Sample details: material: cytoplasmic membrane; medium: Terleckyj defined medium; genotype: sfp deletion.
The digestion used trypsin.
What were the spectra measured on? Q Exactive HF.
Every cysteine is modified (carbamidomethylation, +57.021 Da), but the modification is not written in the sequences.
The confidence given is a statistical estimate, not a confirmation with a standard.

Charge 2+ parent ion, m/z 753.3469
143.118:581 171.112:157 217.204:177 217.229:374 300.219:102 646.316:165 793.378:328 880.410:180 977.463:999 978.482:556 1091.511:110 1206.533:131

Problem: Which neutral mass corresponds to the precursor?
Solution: With 1.00728 as the proton mass, (m/z − 1.00728) × 2 = 1504.679 Da.

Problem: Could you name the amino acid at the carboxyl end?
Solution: Arginine [R].

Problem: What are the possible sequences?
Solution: {"GLEDNPSFEEVNR": "very strong, 99%"}

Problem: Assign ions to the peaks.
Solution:
977.46 → y8
143.12 → a2
793.38 → y6
880.41 → y7
646.32 → y5
171.11 → b2
1206.53 → y10
1091.51 → y9

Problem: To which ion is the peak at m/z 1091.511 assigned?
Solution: The signal at m/z 1091.511 corresponds to y9, namely the last 9 residues (NPSFEEVNR), charge 1+.

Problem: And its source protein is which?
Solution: ATP synthase gamma chain (atpG, P95788), residues 142 to 154.

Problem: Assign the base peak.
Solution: m/z 977.463 is identified as y8, representing the last 8 residues (PSFEEVNR), charge 1+.